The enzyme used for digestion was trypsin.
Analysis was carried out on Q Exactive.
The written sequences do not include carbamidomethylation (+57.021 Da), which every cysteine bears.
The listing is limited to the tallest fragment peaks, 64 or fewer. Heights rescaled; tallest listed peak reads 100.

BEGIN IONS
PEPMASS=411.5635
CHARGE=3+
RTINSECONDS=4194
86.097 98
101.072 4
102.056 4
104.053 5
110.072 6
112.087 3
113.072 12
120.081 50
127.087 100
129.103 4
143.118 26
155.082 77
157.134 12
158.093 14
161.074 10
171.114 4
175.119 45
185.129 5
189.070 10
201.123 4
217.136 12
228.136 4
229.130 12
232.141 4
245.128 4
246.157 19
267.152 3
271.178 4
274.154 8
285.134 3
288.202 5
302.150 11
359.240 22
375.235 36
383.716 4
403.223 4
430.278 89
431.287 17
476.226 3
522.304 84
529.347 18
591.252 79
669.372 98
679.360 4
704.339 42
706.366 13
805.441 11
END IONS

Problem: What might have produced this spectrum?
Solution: DRGFDLVAIAR (prob. 99%)

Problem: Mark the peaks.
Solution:
86.097	immonium L/I
112.087	immonium R-NH3
120.081	immonium F
143.118	VA-CO internal
157.134	AI-CO internal
158.093	y1-NH3
171.114	VA internal
175.119	y1
185.129	AI internal
229.130	y2-NH3
246.157	y2
359.240	y3
430.278	y4
476.226	b4
529.347	y5
591.252	b5
704.339	b6

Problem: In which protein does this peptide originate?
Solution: Lipoprotein, YaeC family (Pden_4308, A1BA28), residues 93 to 103.

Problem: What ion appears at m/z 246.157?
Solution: The peak at m/z 246.157 is the ion y2, which here means the last 2 residues (AR), charge 1+.